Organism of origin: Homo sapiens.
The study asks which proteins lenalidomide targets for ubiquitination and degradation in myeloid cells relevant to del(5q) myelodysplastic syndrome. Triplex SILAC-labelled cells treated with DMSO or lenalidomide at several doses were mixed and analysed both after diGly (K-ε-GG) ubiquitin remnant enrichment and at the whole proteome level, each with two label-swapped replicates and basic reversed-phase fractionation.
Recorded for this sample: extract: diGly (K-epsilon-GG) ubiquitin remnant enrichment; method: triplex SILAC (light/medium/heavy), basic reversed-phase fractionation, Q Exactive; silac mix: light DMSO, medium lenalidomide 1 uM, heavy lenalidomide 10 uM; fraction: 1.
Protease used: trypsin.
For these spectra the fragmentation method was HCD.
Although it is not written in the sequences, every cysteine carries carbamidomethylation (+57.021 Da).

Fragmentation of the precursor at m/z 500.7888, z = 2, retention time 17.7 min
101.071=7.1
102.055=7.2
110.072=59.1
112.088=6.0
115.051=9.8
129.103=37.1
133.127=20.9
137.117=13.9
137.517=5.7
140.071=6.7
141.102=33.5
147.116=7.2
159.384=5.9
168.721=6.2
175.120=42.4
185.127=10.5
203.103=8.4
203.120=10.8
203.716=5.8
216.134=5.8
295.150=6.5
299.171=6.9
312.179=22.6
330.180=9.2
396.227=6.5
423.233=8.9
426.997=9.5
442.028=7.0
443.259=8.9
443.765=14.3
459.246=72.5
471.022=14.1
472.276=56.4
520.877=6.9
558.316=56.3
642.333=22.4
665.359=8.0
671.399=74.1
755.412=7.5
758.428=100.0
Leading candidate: [Carbamyl]-AKSIVFHR [high]
Calculated monoisotopic mass: 999.5614 Da
Mass error: +1.6 ppm
Matched intensity: 59%
Bonds covered: 7 of 7
Stretches of unproven order: none
Annotation: 110.072 [imm H]; 112.088 [imm R-NH3]; 115.051 [b1+]; 175.120 [y1+]; 216.134 [internal KS]; 295.150 [y2-NH3+]; 312.179 [y2+]; 330.180 [b3+]; 443.259 [b4+]; 443.765 [y7++]; 459.246 [y3+]; 558.316 [y4+]; 671.399 [y5+]; 758.428 [y6+]